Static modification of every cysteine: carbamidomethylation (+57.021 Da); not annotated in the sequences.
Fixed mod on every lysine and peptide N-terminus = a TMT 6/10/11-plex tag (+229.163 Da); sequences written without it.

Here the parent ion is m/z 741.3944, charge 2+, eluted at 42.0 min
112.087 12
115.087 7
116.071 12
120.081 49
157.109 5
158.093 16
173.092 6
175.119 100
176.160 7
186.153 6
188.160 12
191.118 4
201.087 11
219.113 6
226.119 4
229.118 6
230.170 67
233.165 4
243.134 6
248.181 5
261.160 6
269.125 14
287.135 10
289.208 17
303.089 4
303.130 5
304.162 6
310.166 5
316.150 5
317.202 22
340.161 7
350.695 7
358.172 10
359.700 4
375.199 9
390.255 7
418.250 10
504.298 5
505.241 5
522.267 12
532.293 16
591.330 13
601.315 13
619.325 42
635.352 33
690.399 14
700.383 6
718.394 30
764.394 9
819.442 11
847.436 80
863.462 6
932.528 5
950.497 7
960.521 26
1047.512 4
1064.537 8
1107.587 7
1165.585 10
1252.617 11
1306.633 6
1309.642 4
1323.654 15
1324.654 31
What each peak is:
175.119 → y1 +R
304.162 → y2 +E
375.199 → y3 +A
522.267 → y4 +F
635.352 → y5 +L
764.394 → y6 +E
863.462 → y7 +V
950.497 → y8 +S
1064.537 → y9 +N
1165.585 → y10 +T
317.202 → b1 +S
418.250 → b2 +T
532.293 → b3 +N
619.325 → b4 +S
718.394 → b5 +V
847.436 → b6 +E
960.521 → b7 +L
1107.587 → b8 +F
157.109 → y1-18
158.093 → y1-17
287.135 → y2-17
358.172 → y3-17
505.241 → y4-17
1047.512 → y9-17
601.315 → b4-18
700.383 → b5-18
289.208 → a1
390.255 → a2
504.298 → a3
591.330 → a4
690.399 → a5
819.442 → a6
932.528 → a7
173.092 → int. AE-28
191.118 → int. FA-28
201.087 → int. AE
219.113 → int. FA
229.118 → int. VE
233.165 → int. LF-28
243.134 → int. EL
261.160 → int. LF
303.130 → int. TNS
316.150 → int. SVE
112.087 → imm R-17
120.081 → imm F
230.170 → tag ion
Ranked matches:
1. STNSVELFAER | 99%
PTMs: only the fixed ones
Calculated monoisotopic mass: 1480.7725 Da
Intensity explained: 83%
Cleavages seen: 10 of 10
Protein match: 40S ribosomal protein S3 (PF3D7_1465900, Q8IKH8)
Residues: 81-91
Species: Plasmodium falciparum
Observed mass: 1480.774 Da
Residues whose order the peaks leave open: none

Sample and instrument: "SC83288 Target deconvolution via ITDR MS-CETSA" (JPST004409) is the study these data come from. Sample: Plasmodium falciparum. Target deconvolution of the antimalarial compound SC83288 in live Plasmodium falciparum using isothermal dose-response mass spectrometry cellular thermal shift assay (ITDR-MS-CETSA). Cells were treated with a 10-point drug concentration range plus DMSO, heated at one of four temperatures (37, 50, 55, 60 °C), and the dose series was multiplexed by TMT labelling and split into 20 high-pH fractions per temperature. Conditions of this sample: run type: fraction series; material: live cells; treatment: SC83288 dose series and vehicle (DMSO); thermal challenge temperature: 37 °C; TMT channels: 10-point SC83288 concentration range and DMSO; fraction: 8. Protein digestion was performed with trypsin. The fragmentation method was HCD, and the measurements were made on Q Exactive.